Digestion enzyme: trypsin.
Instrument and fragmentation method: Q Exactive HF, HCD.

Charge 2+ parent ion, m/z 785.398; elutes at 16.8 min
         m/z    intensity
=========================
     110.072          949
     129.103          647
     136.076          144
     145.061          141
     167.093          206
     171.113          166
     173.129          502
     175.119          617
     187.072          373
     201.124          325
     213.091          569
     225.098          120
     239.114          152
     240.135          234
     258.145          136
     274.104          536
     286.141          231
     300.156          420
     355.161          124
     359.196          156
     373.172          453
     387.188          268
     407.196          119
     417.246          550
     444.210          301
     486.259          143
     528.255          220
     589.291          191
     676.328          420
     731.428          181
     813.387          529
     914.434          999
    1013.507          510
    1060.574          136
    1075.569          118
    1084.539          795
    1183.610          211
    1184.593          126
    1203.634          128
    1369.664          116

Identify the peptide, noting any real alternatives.
ISGEVAVTHSGDLER, very high, 99%

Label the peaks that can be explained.
ion	m/z
imm H	110.072
int(SG)	145.061
int(VA)	171.113
a2	173.129
y1	175.119
int(GE)	187.072
b2	201.124
int(HS)	225.098
int(TH)	239.114
b3-H2O	240.135
b3	258.145
int(SGE)	274.104
int(GEV)	286.141
int(EVA)	300.156
a4	359.196
int(SGEV)	373.172
b4	387.188
y7^2	407.196
y3	417.246
b5	486.259
y5	589.291
y6	676.328
y7	813.387
y8	914.434
y9	1013.507
y10	1084.539
y11	1183.610
y13	1369.664

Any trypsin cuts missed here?
There are none.

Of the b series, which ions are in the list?
b2, b3, b4 and b5.